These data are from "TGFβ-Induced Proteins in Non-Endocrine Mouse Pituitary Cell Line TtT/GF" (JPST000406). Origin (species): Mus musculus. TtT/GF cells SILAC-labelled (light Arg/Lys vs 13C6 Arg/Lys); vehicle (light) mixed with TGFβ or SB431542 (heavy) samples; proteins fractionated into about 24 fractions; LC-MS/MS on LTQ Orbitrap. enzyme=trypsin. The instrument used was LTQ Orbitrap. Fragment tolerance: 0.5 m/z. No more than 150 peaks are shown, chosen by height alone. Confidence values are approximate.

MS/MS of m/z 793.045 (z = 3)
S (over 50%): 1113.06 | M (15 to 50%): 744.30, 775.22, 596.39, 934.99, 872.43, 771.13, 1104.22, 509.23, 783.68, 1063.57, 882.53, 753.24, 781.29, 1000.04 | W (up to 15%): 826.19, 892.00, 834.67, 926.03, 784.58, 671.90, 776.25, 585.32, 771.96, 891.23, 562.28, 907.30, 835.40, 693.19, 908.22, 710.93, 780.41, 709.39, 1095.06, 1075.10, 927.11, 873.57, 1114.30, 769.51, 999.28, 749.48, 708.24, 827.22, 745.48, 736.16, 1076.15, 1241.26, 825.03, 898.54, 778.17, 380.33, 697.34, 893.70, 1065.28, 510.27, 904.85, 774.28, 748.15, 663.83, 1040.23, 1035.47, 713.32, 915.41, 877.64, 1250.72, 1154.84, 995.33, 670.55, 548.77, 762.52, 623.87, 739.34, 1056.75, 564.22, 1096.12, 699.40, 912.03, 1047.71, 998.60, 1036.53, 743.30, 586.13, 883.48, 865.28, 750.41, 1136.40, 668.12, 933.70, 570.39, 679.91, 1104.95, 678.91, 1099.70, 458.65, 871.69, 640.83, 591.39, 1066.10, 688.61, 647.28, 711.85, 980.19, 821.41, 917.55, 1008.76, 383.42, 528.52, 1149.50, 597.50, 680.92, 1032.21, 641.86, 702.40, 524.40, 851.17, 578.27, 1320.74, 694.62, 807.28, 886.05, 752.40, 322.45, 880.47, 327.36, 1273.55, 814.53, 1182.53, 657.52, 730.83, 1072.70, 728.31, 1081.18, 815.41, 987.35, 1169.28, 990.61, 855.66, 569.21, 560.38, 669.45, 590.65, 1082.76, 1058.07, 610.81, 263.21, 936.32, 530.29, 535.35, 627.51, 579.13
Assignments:
b18++	1113.06
b12-H2O++	744.30
y5+	596.39
b15++	934.99
y7+	872.43
b18-H2O++	1104.22
y4+	509.23
b17++	1063.57
b14-H2O++	882.53
b12++	753.24
b13++	834.67
b15-H2O++	926.03
b11++	671.90
b14++	891.23
y6+	709.39
y7+ M+1	873.57
y4+ M+1	510.27
y8+	1035.47
y5+ M+1	597.50
Match: NDPHLC(cam)DFIETYYLSEQVK(+6) (confidence 99%)
Modified residues: carbamidomethylation on C6 and a heavy SILAC label on K19
Formula: C100[13C]6H155N25O35S
Bonds covered: 7 of 18
Protein match: Ferritin heavy chain (Fth1, P09528)
Position in protein: 126-144
Species: Mus musculus
Neutral mass: 2376.113 Da
Order not fixed by the main ion series: N1-T11, E16-Q17